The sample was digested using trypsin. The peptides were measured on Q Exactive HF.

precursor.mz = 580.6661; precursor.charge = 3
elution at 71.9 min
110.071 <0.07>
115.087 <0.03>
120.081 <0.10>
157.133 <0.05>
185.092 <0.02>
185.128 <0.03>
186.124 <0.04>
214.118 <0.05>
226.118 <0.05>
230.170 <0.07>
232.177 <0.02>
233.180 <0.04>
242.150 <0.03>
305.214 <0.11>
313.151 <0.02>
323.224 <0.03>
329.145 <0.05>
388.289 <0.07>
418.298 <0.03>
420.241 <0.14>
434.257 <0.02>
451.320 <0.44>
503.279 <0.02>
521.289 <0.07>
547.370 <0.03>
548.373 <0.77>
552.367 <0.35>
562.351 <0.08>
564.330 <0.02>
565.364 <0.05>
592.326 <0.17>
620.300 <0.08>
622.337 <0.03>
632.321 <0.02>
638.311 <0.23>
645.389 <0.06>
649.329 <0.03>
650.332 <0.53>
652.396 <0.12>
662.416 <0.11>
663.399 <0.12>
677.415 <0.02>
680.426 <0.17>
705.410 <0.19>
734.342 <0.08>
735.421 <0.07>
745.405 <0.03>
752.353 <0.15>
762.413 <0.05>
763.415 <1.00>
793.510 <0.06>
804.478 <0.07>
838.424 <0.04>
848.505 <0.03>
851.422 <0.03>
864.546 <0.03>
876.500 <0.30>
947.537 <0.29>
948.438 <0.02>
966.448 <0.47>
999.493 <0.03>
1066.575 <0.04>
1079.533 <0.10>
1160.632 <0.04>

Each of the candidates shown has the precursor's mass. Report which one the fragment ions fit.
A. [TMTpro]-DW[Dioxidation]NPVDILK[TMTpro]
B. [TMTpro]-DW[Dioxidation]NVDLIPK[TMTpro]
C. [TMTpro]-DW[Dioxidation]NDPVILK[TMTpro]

B: [TMTpro]-DW[Dioxidation]NVDLIPK[TMTpro].

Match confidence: good
What each peak is:
whole tag: 305.214
internal NVD: 329.145
b1: 420.241
y1: 451.320
y2: 548.373
b2-H2O: 620.300
b2: 638.311
b3-H2O: 734.342
b3: 752.353
b4: 851.422
b5-H2O: 948.438
b5: 966.448
b6: 1079.533